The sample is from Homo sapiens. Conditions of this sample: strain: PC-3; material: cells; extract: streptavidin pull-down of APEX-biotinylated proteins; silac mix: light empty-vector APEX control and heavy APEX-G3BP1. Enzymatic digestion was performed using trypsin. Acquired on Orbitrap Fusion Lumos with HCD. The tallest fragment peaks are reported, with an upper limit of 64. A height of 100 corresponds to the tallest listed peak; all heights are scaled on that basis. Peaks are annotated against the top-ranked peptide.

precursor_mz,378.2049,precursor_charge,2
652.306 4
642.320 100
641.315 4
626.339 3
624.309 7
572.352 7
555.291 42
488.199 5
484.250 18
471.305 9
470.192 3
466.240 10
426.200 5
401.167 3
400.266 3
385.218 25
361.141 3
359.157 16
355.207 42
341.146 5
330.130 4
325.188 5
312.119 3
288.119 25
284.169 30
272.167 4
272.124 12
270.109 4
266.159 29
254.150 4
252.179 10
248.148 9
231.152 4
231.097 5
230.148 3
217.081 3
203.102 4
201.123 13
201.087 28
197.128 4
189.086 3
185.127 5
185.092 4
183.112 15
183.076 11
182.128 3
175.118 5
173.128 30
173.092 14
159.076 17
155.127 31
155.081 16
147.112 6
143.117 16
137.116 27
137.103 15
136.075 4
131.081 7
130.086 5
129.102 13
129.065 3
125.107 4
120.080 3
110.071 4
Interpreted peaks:
- 155.127: y1 +K(+8.01)
- 284.169: y2 +E
- 355.207: y3 +A
- 484.250: y4 +E
- 555.291: y5 +A
- 642.320: y6 +S
- 201.123: b2 +LS
- 137.116: y1-H2O
- 266.159: y2-H2O
- 466.240: y4-H2O
- 624.309: y6-H2O
- 183.112: b2-H2O
- 254.150: b3-H2O
- 173.128: a2
- 131.081: internal-SA-CO
- 159.076: internal-SA
- 173.092: internal-AE-CO
- 183.076: internal-AE-H2O
- 201.087: internal-AE
- 270.109: internal-SAE-H2O
- 272.124: internal-AEA
- 288.119: internal-SAE
- 312.119: internal-EAE-H2O
- 330.130: internal-EAE
- 359.157: internal-SAEA
- 401.167: internal-AEAE
Peptide: LSAEAEK(+8.01)
Confidence: 0.99
Molecular formula: C25[13C]6H54N6[15N]2O13; Calculated monoisotopic mass: 754.3952 Da; Mass error: +0.0 ppm; Share of listed intensity explained: 70%; Bond coverage: 6 of 6; Protein: Plectin (PLEC, Q15149); Taxon: Homo sapiens; Neutral mass: 754.395 Da; Order not shown by the fragments: none